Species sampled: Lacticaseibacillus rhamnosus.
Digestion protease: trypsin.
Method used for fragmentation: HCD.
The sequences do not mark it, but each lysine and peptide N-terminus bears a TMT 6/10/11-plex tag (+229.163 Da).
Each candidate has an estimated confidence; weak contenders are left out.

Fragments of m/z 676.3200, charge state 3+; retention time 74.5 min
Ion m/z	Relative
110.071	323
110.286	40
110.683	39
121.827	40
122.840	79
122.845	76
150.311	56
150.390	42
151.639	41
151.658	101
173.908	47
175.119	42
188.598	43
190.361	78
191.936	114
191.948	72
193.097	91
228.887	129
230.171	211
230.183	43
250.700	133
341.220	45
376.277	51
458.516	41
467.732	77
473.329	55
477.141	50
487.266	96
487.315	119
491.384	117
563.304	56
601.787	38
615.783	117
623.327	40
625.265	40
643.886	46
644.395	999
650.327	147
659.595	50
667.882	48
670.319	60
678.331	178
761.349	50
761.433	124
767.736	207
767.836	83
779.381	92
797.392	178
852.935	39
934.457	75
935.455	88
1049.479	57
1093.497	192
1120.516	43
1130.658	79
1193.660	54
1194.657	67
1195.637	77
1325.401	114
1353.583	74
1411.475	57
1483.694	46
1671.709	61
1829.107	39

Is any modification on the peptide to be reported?
No.

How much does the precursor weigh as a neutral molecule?
It comes to 2025.938 Da, via (m/z − 1.00728) × 3.

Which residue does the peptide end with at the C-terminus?
Arginine, R.

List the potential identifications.
FGEDTQADHFYNTPR
Match probability: 0.99
Not ruled out: none

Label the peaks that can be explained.
110.071 is immonium H, 175.119 is y1, 230.171 is cleaved tag, 467.732 is y7++, 487.266 is y4, 563.304 is b3, 615.783 is b9++, 650.327 is y5, 670.319 is parent-H2O+++, 678.331 is b4, 779.381 is b5, 797.392 is y6, 934.457 is y7, 935.455 is y7 iso1, 1049.479 is y8, 1093.497 is b8, 1120.516 is y9

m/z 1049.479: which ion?
m/z 1049.479 is y8: the last 8 residues (DHFYNTPR), charge 1+.